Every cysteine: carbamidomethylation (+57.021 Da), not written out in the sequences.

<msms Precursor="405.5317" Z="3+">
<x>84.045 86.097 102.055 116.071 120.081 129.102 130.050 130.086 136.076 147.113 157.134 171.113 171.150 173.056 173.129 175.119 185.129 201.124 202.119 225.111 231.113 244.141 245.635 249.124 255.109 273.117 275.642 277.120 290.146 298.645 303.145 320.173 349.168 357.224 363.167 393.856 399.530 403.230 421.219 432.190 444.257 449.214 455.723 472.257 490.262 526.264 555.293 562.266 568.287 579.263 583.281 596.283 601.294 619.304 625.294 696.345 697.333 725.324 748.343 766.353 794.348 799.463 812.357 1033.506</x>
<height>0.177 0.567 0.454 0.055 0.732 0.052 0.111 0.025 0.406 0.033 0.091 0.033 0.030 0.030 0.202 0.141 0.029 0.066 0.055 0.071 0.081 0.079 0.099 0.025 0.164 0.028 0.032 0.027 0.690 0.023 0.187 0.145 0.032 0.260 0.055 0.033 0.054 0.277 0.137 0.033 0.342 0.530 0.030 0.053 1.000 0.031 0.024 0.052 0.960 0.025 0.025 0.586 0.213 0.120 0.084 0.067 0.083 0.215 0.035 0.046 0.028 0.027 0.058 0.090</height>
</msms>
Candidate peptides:
* YREFESIS(+27.99)R, highly likely, 90%
Modifications: formylation on S8
Formula: C53H79N15O18
Calculated monoisotopic mass: 1213.5728 Da
Mass error: +0.4 ppm
Backbone bonds with an ion: 8 of 8
Neutral mass: 1213.573 Da
Annotation: [(84.045, "imm. E-H2O"), (86.097, "imm. L/I"), (102.055, "imm. E"), (120.081, "imm. F"), (136.076, "imm. Y"), (173.129, "int SI-CO"), (175.119, "y1"), (201.124, "int SI"), (202.119, "y3 2+"), (225.111, "b3 2+"), (245.635, "y4 2+"), (249.124, "int EF-CO"), (273.117, "y2-NH3"), (277.120, "int EF"), (290.146, "y2"), (298.645, "b4 2+"), (303.145, "b2-NH3"), (320.173, "b2"), (363.167, "b5 2+"), (399.530, "precursor-H2O 3+"), (403.230, "y3"), (421.219, "a3"), (432.190, "b3-NH3"), (449.214, "b3"), (490.262, "y4"), (526.264, "y8 2+"), (562.266, "int REFE"), (568.287, "a4"), (596.283, "b4"), (601.294, "y5-H2O"), (619.304, "y5"), (697.333, "a5"), (725.324, "b5"), (794.348, "b6-H2O"), (812.357, "b6"), (1033.506, "y8-H2O")]

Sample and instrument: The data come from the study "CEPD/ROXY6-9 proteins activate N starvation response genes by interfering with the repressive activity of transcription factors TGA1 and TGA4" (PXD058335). This sample is of Arabidopsis thaliana origin. The sample: strain: Col-0; material: root; treatment: biotin 150 µM, 1 h; extract: streptavidin pull-down of biotinylated proteins. Digestion protease: trypsin. The data come from Q Exactive HF. Multiply charged fragments may be listed at their singly charged m/z, since the data were charge-deconvoluted.